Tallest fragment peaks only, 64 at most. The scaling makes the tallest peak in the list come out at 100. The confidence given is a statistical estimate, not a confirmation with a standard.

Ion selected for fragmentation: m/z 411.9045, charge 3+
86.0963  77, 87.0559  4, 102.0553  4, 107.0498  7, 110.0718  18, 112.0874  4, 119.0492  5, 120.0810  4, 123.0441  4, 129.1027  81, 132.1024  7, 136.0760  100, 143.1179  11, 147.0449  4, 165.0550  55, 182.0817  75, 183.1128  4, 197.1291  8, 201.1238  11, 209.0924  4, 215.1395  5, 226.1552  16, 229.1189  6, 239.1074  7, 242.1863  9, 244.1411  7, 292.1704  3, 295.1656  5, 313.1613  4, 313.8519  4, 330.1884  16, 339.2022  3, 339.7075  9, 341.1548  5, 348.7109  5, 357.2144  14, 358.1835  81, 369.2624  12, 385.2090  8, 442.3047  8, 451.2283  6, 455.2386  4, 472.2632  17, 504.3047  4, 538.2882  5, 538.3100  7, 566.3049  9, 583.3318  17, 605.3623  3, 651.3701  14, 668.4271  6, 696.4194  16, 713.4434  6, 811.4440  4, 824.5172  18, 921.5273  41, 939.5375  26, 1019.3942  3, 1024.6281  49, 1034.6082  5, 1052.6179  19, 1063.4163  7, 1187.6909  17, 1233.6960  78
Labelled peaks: 182.0817 is y1, 295.1656 is y2, 538.2882 is y4, 651.3701 is y5, 244.1411 is b2, 358.1835 is b3, 455.2386 is b4, 583.3318 is b5, 292.1704 is b5²⁺, 696.4194 is b6, 348.7109 is b6²⁺, 824.5172 is b7, 939.5375 is b8, 1052.6179 is b9, 341.1548 is b3-NH3, 566.3049 is b5-NH3, 339.7075 is b6-H2O²⁺, 921.5273 is b8-H2O, 1034.6082 is b9-H2O, 330.1884 is a3, 1024.6281 is a9, 1233.6960 is precursor, 201.1238 is DL-CO internal, 226.1552 is PK internal, 229.1189 is DL internal, 242.1863 is KL internal, 357.2144 is LKD internal, 86.0963 is Imm-L/I, 87.0559 is Imm-N, 112.0874 is Imm-R-NH3, 136.0760 is Imm-Y
Putative peptide: RSNPKLKDLY
Probability: 0.99
Calculated mass: 1232.6877 Da
Precursor error: +3.2 ppm
Bond coverage: 8 of 9
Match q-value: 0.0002
Residues the ladder does not order: R1-S2

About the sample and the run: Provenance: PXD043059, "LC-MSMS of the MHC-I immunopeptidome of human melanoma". Species of origin: Homo sapiens. The sample: extract: MHC class I immunoprecipitated peptides. No protease was used to prepare these peptides. The data come from orbitrap.